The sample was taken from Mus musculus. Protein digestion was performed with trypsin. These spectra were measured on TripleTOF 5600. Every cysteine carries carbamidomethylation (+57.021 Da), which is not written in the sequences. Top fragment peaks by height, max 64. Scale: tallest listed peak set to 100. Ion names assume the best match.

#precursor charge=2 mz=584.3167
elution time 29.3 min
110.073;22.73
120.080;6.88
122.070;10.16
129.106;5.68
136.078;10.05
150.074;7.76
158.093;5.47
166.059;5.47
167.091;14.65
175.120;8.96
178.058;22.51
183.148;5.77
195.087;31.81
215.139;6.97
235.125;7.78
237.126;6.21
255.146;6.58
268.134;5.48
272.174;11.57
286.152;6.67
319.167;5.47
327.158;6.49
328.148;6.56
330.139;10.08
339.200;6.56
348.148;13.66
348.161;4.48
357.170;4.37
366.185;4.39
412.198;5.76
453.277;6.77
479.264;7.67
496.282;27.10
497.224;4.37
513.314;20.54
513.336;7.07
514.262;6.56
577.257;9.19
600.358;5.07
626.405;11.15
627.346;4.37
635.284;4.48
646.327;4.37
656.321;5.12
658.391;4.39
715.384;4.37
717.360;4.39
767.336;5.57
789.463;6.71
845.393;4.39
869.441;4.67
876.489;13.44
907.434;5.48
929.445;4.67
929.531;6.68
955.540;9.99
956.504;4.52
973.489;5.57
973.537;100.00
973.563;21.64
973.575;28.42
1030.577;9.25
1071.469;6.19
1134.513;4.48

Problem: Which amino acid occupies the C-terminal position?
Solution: R = arginine.

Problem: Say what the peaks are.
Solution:
110.073 H immonium
136.078 Y immonium
158.093 y1-NH3
167.091 a2
175.120 y1
195.087 b2
286.152 y2-NH3
339.200 internal-PLQ
496.282 y4-NH3
513.314 y4
626.405 y5
789.463 y6
876.489 y7
955.540 y8-H2O
956.504 y8-NH3
973.537 y8

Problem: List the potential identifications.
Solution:
  GHPSYLPLQR, 99%

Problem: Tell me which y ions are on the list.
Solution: y1, y4, y5, y6, y7 and y8.

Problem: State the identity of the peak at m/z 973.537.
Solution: The identity of the m/z 973.537 peak is y8: the last 8 residues (PSYLPLQR), charge 1+.

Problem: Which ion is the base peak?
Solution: That's y8 at m/z 973.537, in other words the last 8 residues (PSYLPLQR), charge 1+.

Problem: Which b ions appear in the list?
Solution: b2.